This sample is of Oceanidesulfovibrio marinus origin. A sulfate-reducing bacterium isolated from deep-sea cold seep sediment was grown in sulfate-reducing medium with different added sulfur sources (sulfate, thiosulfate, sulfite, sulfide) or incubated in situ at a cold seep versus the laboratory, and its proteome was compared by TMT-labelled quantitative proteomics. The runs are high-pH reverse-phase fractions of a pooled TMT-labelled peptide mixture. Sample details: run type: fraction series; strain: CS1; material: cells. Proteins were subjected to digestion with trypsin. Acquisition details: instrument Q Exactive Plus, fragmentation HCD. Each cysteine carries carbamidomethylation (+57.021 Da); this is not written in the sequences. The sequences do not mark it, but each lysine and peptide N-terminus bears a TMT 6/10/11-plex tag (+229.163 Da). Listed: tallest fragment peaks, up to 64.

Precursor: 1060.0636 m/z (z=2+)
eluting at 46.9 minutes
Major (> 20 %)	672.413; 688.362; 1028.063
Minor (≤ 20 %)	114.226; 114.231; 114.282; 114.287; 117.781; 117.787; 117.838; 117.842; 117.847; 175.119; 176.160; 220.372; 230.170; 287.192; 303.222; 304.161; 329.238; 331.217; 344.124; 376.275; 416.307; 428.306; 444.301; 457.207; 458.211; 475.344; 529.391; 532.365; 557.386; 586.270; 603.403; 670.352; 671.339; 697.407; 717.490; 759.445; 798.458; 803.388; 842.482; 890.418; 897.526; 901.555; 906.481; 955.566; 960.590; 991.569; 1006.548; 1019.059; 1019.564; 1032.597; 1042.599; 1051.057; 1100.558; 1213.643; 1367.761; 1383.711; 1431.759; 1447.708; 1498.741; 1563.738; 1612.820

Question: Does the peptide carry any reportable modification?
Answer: Yes, it has oxidation on M6.

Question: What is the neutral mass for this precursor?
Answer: 2118.113 Da, the result of (m/z minus 1.00728) times 2.

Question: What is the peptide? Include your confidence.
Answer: TILDSM(ox)IPLSDPSSLER (0.99)

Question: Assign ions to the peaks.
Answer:
- 175.119: y_1
- 230.170: tag ion
- 303.222: a_1
- 304.161: y_2
- 331.217: b_1
- 416.307: a_2
- 444.301: b_2
- 529.391: a_3
- 557.386: b_3
- 670.352: y_6-H2O
- 671.339: y_6-NH3
- 672.413: b_4
- 688.362: y_6
- 759.445: b_5
- 803.388: y_7
- 842.482: b_6-CH4SO
- 890.418: y_8
- 906.481: b_6
- 955.566: b_7-CH4SO
- 991.569: a_7
- 1019.564: b_7
- 1028.063: precursor-CH4SO(2+)
- 1051.057: precursor-H2O(2+)
- 1100.558: y_10
- 1213.643: y_11
- 1367.761: b_11-CH4SO
- 1383.711: y_13-CH4SO
- 1431.759: b_11
- 1447.708: y_13
- 1498.741: y_14-CH4SO